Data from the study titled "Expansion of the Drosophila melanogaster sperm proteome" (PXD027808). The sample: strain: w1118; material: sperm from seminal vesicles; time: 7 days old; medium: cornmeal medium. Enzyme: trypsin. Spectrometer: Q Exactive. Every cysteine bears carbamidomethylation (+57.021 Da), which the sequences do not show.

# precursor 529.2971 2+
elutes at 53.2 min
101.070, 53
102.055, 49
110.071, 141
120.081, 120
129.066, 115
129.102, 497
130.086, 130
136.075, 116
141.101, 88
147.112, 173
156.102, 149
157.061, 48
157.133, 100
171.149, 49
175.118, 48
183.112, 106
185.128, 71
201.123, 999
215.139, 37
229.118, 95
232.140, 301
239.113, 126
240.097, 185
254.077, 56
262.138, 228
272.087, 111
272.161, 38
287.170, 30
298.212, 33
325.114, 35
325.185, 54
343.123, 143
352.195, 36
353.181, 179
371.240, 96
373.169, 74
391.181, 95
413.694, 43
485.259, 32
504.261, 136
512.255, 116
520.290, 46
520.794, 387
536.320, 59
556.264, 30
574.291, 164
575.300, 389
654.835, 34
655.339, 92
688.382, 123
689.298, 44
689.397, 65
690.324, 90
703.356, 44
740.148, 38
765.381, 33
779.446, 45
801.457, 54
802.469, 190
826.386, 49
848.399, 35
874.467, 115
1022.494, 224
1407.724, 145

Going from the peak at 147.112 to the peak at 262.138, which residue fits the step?
The two peaks differ by 115.026; this matches aspartate (D), residue mass 115.027.

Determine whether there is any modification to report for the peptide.
The answer is no.

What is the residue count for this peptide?
It contains 9 residues.

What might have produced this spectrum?
QQLLALEDK
Est. probability: 0.99

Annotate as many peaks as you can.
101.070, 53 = a1
102.055, 49 = immonium E
110.071, 141 = unknown
120.081, 120 = unknown
129.066, 115 = unknown
129.102, 497 = y1-H2O
130.086, 130 = y1-NH3
136.075, 116 = unknown
141.101, 88 = unknown
147.112, 173 = y1
156.102, 149 = unknown
157.061, 48 = unknown
157.133, 100 = unknown
171.149, 49 = unknown
175.118, 48 = unknown
183.112, 106 = unknown
185.128, 71 = unknown
201.123, 999 = unknown
215.139, 37 = unknown
229.118, 95 = unknown
232.140, 301 = unknown
239.113, 126 = b2-H2O
240.097, 185 = b2-NH3
254.077, 56 = unknown
262.138, 228 = y2
272.087, 111 = unknown
272.161, 38 = unknown
287.170, 30 = unknown
298.212, 33 = int LLA
325.114, 35 = unknown
325.185, 54 = unknown
343.123, 143 = unknown
352.195, 36 = b3-H2O
353.181, 179 = b3-NH3
371.240, 96 = unknown
373.169, 74 = y3-H2O
391.181, 95 = y3
413.694, 43 = unknown
485.259, 32 = unknown
504.261, 136 = y4
512.255, 116 = unknown
520.290, 46 = precursor-H2O 2+
520.794, 387 = unknown
536.320, 59 = b5-H2O
556.264, 30 = unknown
574.291, 164 = unknown
575.300, 389 = y5
654.835, 34 = unknown
655.339, 92 = unknown
688.382, 123 = y6
689.298, 44 = unknown
689.397, 65 = unknown
690.324, 90 = unknown
703.356, 44 = unknown
740.148, 38 = unknown
765.381, 33 = unknown
779.446, 45 = unknown
801.457, 54 = y7
802.469, 190 = unknown
826.386, 49 = unknown
848.399, 35 = unknown
874.467, 115 = unknown
1022.494, 224 = unknown
1407.724, 145 = unknown

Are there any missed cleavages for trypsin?
Missed sites: 0.

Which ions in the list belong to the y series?
y1, y2, y3, y4, y5, y6 and y7.

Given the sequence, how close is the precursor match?
Calc. m/z 529.2980, error -1.8 ppm.